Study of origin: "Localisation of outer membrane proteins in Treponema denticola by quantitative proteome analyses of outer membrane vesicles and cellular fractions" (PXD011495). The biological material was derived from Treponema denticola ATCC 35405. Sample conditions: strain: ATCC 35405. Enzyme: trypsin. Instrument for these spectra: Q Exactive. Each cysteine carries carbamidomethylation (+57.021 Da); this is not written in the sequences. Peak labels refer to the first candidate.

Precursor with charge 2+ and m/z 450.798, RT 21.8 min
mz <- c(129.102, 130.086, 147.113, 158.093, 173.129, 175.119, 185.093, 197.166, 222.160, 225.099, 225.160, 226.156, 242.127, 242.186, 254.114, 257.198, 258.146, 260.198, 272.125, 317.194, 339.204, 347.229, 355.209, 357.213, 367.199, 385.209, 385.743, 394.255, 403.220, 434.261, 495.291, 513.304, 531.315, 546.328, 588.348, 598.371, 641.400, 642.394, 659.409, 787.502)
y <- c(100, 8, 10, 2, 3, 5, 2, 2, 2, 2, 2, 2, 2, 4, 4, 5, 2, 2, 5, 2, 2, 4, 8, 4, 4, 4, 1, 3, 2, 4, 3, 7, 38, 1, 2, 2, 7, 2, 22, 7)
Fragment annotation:
y1-H2O	129.102
y1-NH3	130.086
y1	147.113
internal PS	185.093
b2-NH3	225.160
internal KP	226.156
b2	242.186
internal PSS-H2O	254.114
internal KK	257.198
y2	260.198
internal PSS	272.125
y3	347.229
internal PSSL	385.209
y7-NH3++	385.743
y7++	394.255
y4	434.261
y5-H2O	513.304
y5	531.315
b6	641.400
y6	659.409
y7	787.502
Best hit: IKKPSSLK
P(correct): 99%
Other contenders: none found
Monoisotopic mass: 899.5804 Da
Protein: Thiamine ABC transporter, thiamine-binding protein (TDE_0143, Q73RE6)
Protein positions: 147-154
Precursor neutral mass: 899.581 Da
Stretches of unproven order: none